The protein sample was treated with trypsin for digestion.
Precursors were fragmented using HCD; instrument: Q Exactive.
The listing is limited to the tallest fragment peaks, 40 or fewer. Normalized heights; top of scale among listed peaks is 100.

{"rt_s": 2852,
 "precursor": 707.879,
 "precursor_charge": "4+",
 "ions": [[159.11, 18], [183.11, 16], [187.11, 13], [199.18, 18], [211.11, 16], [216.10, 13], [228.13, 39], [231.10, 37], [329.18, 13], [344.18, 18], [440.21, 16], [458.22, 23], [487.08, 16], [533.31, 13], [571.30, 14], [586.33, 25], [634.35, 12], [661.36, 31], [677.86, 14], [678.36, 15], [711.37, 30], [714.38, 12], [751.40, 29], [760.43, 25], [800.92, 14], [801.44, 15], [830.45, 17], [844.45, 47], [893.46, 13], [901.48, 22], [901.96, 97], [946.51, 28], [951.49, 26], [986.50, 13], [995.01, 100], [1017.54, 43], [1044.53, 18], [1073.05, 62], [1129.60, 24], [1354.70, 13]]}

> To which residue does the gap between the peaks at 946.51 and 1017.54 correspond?
Gap of 71.03 observed, consistent with residue mass 71.04 for alanine (A).

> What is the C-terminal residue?
That is lysine (K).

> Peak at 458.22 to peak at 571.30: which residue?
Observed 113.08, residue mass 113.08, matched to leucine or isoleucine (L/I).

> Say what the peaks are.
533.31 (y4), 661.36 (y5), 760.43 (y6), 946.51 (y7), 1017.54 (y8), 634.35 (y10 2+), 1354.70 (y11), 677.86 (y11 2+), 751.40 (y12 2+), 800.92 (y13 2+), 844.45 (y14 2+), 901.96 (y15 2+), 951.49 (y16 2+), 995.01 (y17 2+), 1073.05 (y19 2+), 1129.60 (y20 2+), 228.13 (b2), 329.18 (b3), 458.22 (b4), 571.30 (b5), 986.50 (y17-NH3 2+), 211.11 (b2-NH3), 440.21 (b4-H2O), 159.11 (VS-CO internal), 187.11 (VS internal), 216.10 (NT internal), 231.10 (TE internal), 344.18 (TEI internal), 678.36 (y11 2+ isotope)

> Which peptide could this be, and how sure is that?
* LNTEILGVSVDSVFSHLAWVQTERK, 99%